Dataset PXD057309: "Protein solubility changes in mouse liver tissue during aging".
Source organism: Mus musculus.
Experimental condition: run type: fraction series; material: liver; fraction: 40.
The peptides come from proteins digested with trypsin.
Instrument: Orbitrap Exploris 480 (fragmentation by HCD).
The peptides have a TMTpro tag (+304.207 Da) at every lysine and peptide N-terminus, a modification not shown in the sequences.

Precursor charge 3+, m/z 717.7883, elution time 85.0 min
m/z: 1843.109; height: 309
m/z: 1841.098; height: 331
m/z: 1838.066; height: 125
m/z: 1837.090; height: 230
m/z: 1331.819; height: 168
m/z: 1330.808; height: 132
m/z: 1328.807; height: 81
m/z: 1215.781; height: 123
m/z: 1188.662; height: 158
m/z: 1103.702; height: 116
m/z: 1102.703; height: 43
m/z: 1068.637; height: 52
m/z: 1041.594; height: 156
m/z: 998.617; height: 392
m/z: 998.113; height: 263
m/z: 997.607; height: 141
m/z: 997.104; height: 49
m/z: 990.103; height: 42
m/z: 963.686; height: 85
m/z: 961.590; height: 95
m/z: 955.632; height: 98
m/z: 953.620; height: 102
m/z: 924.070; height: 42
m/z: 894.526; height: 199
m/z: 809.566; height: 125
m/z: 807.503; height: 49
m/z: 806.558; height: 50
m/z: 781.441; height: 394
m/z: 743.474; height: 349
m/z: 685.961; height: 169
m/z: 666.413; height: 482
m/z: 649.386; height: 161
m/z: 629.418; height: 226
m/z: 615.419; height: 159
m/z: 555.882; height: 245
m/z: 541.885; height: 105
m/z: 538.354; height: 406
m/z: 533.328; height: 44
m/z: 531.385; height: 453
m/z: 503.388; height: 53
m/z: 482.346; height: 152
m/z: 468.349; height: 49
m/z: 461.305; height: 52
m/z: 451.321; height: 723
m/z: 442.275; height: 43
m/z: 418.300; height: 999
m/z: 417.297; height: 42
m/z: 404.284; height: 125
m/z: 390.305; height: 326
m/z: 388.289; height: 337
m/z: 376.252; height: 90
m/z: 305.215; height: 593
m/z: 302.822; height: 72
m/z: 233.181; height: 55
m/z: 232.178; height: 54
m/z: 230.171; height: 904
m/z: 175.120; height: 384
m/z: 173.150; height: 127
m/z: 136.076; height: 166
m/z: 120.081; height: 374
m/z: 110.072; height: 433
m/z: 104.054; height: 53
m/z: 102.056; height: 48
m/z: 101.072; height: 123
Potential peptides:
* LIKFFIDQSK: 0.99
Modified residues: only the fixed ones
Elemental formula: C84[13C]21H170N16[15N]6O24
Monoisotopic mass: 2150.3285 Da
Error: +6.8 ppm
Share of listed intensity explained: 52%
From protein: Heat shock protein 75 kDa, mitochondrial (Trap1, Q9CQN1)
Protein positions: 424-433
Protein's organism: Mus musculus
Measured neutral mass: 2150.343 Da
Stretches of unproven order: none
Ion assignments: y1 = 451.32, y2 = 538.35, y3 = 666.41, y4 = 781.44, y5 = 894.53, y6 = 1041.59, y7 = 1188.66, b1 = 418.30, b2 = 531.39, b3 = 963.69, b3++ = 482.35, b4++ = 555.88, b5++ = 629.42, b6++ = 685.96, b7++ = 743.47, b8++ = 807.50, y3-NH3 = 649.39, a1 = 390.31, a2 = 503.39, imm. Q = 101.07, imm. F = 120.08, tag ion = 305.22